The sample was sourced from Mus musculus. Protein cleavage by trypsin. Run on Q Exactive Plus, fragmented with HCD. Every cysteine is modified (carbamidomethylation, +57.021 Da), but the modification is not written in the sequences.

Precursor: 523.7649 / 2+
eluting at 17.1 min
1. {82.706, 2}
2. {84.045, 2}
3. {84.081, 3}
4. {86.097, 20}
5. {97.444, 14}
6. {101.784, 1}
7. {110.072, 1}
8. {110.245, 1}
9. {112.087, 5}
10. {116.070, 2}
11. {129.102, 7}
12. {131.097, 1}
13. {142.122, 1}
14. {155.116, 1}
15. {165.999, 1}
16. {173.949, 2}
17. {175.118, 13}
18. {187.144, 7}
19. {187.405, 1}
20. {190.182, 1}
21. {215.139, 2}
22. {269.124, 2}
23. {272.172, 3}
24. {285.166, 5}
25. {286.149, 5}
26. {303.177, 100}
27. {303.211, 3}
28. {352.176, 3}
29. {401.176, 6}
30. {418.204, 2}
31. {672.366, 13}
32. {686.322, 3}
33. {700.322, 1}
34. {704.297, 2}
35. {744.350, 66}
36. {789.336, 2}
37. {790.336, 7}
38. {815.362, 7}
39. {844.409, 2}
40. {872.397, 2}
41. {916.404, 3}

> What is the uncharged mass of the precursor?
Taking the proton mass 1.00728 off the m/z and then multiplying by 2 gives 1045.515 Da.

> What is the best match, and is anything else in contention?
LTEERDQR - very likely, 95%

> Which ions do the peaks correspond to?
175.12 [y1]; 303.18 [y2]; 418.20 [y3]; 352.18 [y5++]; 215.14 [b2]; 744.35 [b6]; 285.17 [y2-H2O]; 286.15 [y2-NH3]; 401.18 [y3-NH3]; 686.32 [y5-NH3]; 815.36 [y6-NH3]; 916.40 [y7-NH3]; 187.14 [a2]; 84.05 [immonium E-H2O]; 86.10 [immonium L/I]; 112.09 [immonium R-NH3]

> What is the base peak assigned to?
At m/z 303.177: y2, corresponding to the last 2 residues (QR), charge 1+.